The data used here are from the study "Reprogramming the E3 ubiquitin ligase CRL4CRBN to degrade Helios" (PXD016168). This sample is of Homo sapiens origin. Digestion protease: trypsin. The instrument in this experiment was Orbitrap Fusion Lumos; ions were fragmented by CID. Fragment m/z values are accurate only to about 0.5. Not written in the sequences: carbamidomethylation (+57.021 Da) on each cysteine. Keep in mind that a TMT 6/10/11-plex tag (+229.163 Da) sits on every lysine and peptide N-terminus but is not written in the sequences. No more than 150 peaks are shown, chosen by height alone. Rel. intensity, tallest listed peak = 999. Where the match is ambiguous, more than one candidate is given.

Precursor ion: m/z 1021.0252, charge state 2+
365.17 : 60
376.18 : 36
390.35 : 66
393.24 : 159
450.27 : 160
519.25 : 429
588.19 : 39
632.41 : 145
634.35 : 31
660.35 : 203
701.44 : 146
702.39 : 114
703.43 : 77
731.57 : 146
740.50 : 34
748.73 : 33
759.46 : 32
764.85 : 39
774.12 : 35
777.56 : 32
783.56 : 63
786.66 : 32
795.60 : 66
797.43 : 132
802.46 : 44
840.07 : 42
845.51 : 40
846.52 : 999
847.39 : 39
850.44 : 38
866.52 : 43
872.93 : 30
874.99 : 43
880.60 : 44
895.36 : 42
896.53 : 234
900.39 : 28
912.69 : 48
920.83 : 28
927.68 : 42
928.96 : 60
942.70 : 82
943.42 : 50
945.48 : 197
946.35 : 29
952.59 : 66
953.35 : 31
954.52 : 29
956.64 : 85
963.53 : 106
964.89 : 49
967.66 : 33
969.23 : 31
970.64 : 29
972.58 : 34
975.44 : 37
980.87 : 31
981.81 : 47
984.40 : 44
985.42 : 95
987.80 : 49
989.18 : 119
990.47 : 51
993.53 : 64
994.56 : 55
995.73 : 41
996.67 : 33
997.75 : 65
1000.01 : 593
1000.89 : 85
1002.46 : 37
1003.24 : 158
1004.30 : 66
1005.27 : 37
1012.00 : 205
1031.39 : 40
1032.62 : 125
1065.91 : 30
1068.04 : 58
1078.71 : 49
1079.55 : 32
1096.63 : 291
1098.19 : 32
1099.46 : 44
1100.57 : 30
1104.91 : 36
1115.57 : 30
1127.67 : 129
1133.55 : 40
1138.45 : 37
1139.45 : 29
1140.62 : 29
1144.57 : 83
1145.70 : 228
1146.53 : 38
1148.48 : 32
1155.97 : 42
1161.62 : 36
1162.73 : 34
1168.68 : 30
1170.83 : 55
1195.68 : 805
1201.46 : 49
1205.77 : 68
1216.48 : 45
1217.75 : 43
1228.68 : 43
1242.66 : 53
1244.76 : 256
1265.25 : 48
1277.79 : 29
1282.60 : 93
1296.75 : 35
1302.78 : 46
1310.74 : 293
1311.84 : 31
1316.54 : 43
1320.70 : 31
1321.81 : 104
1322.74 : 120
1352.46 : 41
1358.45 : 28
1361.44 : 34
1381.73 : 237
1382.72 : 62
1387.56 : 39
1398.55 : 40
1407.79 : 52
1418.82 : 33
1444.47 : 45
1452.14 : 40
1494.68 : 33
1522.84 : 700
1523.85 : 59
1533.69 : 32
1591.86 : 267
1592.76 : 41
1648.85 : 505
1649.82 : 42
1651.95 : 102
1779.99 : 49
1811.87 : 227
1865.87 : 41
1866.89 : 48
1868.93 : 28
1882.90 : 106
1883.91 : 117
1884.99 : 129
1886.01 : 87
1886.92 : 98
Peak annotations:
m/z 390.35: y3 +QSR
m/z 519.25: y4 +Q(deam)
m/z 634.35: y5 +D
m/z 797.43: y6 +Y
m/z 896.53: y7 +V
m/z 1096.63: y9 +SI
m/z 1195.68: y10 +V
m/z 1310.74: y11 +D
m/z 1381.73: y12 +A
m/z 1591.86: y14 +PI
m/z 1648.85: y15 +G
m/z 393.24: b1 +Y
m/z 450.27: b2 +G
m/z 660.35: b4 +PI
m/z 731.57: b5 +A
m/z 846.52: b6 +D
m/z 945.48: b7 +V
m/z 1032.62: b8 +S
m/z 1145.70: b9 +I
m/z 1244.76: b10 +V
m/z 1407.79: b11 +Y
m/z 1522.84: b12 +D
m/z 1651.95: b13 +Q(deam)
m/z 1779.99: b14 +Q
m/z 1127.67: b9-H2O
m/z 632.41: a4
m/z 1012.00: p-H2O^2
m/z 847.39: b6 isotope
m/z 946.35: b7 isotope
m/z 1146.53: b9 isotope
m/z 1311.84: y11 isotope
m/z 1382.72: y12 isotope
m/z 1523.85: b12 isotope
m/z 1592.76: y14 isotope
m/z 1649.82: y15 isotope
Candidate peptides:
  YGPIADVSIVYDQ(deam)QSR	fairly confident, 95%
PTMs: deamidation on Q13
Molecular formula: C88[13C]4H142N21[15N]O30
Calculated monoisotopic mass: 2040.0367 Da
Precursor error: -0.4 ppm
Share of listed intensity explained: 53%
Source protein: Transformer-2 protein homolog beta (TRA2B, P62995)
Protein positions: 141-156
Protein's organism: Homo sapiens